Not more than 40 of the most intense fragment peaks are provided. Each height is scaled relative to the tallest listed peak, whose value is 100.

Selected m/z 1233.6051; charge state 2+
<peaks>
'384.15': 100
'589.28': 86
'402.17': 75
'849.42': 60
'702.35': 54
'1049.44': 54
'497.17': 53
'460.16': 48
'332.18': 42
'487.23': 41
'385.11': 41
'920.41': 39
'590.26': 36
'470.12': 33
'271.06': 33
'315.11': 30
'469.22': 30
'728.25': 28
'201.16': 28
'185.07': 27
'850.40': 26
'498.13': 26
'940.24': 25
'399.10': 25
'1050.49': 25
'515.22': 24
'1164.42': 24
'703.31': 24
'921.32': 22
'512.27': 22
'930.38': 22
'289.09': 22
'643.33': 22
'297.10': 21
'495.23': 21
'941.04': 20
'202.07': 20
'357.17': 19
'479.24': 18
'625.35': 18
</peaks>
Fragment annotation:
y1 185.07
y2 332.18
y3 460.16
y4 589.28
y5 702.35
y6 849.42
y7 920.41
y8 1049.44
y9 1164.42
b2 201.16
b3 315.11
b4 402.17
b5 515.22
b6 643.33
b9 930.38
b3-H2O 297.10
b4-H2O 384.15
b5-H2O 497.17
b6-H2O 625.35
a5 487.23
y4 iso1 590.26
y5 iso1 703.31
y6 iso1 850.40
y7 iso1 921.32
y8 iso1 1050.49
Ranked matches:
1. ISNSIQTDAATLSDEAFIEQFR[Label:13C(6)15N(4)] (prob. 0.99)
PTMs: a heavy SILAC label on R22
Formula: C100[13C]6H166N24[15N]4O39
Calculated mass: 2465.1950 Da
Matched intensity: 72%
Bonds covered: 15 of 21
Source protein: DNA damage-inducible protein 1 (DDI1, P40087)
Position in protein: 77-98
Taxon: Saccharomyces cerevisiae
Precursor neutral mass: 2465.196 Da

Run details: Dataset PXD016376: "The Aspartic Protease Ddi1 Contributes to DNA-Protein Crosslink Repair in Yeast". The sample was obtained from Saccharomyces cerevisiae. The study asks whether the conserved aspartic protease Ddi1 helps repair DNA-protein crosslinks in budding yeast. Chromatin from yeast lacking WSS1 and DDI1, complemented with either wild-type DDI1 or the protease-dead ddi1-D220A and treated with hydroxyurea, was compared by SILAC proteomics. Sample details: material: chromatin fraction. Digestion: trypsin. Data were collected with HCD fragmentation on Orbitrap Fusion. MS2 resolution: low (0.5 m/z tolerance).